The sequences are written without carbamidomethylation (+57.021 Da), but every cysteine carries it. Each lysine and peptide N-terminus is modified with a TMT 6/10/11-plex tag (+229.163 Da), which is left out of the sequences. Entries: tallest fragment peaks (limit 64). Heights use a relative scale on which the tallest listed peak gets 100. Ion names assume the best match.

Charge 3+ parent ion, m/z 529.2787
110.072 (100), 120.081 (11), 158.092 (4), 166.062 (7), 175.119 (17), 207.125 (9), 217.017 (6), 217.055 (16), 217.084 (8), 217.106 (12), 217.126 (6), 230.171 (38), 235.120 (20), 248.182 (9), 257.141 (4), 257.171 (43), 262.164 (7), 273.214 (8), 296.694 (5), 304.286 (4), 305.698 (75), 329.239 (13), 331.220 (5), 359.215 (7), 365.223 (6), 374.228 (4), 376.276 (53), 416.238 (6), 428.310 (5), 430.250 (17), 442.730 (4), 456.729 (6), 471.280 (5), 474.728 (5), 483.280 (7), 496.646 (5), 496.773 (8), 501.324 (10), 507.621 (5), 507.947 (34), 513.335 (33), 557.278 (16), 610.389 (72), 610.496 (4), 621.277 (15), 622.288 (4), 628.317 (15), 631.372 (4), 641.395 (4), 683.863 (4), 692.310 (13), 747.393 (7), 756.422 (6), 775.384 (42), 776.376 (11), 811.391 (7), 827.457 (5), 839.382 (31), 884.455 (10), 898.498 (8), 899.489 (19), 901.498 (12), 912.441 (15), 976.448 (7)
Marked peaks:
376.276  y(1)
513.335  y(2)
257.171  y(2)^2
610.389  y(3)
305.698  y(3)^2
374.228  y(4)^2
483.280  y(6)^2
359.215  b(1)
621.277  b(3)
692.310  b(4)
839.382  b(5)
976.448  b(6)
557.278  b(3)-CH4SO
628.317  b(4)-CH4SO
775.384  b(5)-CH4SO
912.441  b(6)-CH4SO
331.220  a(1)
811.391  a(5)
507.947  precursor-CH4SO^3
207.125  internal HP-CO
235.120  internal HP
110.072  immonium H
120.081  immonium F
230.171  tag ion
Candidate sequences:
  EM[+15.9949]DAFHPHK (prob. 0.99)
Molecular formula: C65[13C]8H110N16[15N]2O19S; Monoisotopic mass: 1584.8124 Da; Precursor error: +1.2 ppm; Cleavages seen: 7 of 8; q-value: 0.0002; Neutral mass: 1584.814 Da

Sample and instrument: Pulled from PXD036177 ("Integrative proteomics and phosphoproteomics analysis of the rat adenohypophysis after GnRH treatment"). The sample was taken from Rattus norvegicus. Experimental condition: material: adenohypophysis; multiplexed conditions: negative control and GnRH (gonadorelin) treated. The protease here was trypsin. Instrument: Q Exactive HF (fragmentation by HCD).